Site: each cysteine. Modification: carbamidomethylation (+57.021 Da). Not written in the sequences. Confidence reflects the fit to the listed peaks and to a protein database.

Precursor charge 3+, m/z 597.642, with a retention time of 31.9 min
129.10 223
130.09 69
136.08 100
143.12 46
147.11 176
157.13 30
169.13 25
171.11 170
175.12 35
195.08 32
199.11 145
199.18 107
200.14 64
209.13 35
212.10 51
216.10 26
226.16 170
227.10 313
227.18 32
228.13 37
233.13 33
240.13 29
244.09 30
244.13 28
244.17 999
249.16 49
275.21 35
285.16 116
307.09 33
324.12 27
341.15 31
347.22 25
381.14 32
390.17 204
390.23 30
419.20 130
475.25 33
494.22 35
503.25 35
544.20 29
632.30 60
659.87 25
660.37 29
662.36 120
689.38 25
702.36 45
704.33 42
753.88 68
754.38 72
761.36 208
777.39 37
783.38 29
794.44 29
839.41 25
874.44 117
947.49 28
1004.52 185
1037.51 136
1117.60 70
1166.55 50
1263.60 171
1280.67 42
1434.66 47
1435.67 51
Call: IGNPEYIGGIDFRDPK
Confidence: very strong, 99%
Modifications: none; Elemental formula: C81H123N21O25; Matched intensity: 67%; Protein: 5'-nucleotidase (nutA, B6EHI5)
Peak identities:
129.10 223 y1-H2O
130.09 69 y1-NH3
136.08 100 Y immonium
143.12 46 a2
147.11 176 y1
157.13 30 none
169.13 25 none
171.11 170 b2
175.12 35 none
195.08 32 none
199.11 145 int PE-CO
199.18 107 none
200.14 64 none
209.13 35 none
212.10 51 int NP
216.10 26 none
226.16 170 y2-H2O
227.10 313 int PE
227.18 32 none
228.13 37 int IGG
233.13 33 none
240.13 29 none
244.09 30 none
244.13 28 none
244.17 999 y2
249.16 49 none
275.21 35 none
285.16 116 b3
307.09 33 none
324.12 27 none
341.15 31 int NPE
347.22 25 none
381.14 32 none
390.17 204 int PEY
390.23 30 none
419.20 130 int DFR
475.25 33 none
494.22 35 b5-NH3
503.25 35 int PEYI
544.20 29 none
632.30 60 none
659.87 25 none
660.37 29 none
662.36 120 y5
689.38 25 none
702.36 45 none
704.33 42 none
753.88 68 y13++
754.38 72 y13++ M+1
761.36 208 none
777.39 37 y6
783.38 29 none
794.44 29 none
839.41 25 y15++
874.44 117 none
947.49 28 y8
1004.52 185 y9
1037.51 136 none
1117.60 70 y10
1166.55 50 none
1263.60 171 none
1280.67 42 y11
1434.66 47 none
1435.67 51 none

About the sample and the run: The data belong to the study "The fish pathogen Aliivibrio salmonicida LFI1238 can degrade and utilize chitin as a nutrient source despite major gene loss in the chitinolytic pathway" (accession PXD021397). Organism(s): Aliivibrio salmonicida LFI1238. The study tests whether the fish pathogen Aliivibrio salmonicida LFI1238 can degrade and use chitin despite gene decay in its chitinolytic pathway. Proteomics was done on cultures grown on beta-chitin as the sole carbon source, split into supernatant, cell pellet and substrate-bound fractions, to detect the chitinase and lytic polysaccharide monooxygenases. The sample: strain: LFI1238; medium: minimal medium with 1% beta-chitin as sole carbon source; time: mid-exponential phase. Digestion of the proteins employed trypsin. The spectra come from Q Exactive, and fragmentation was by HCD.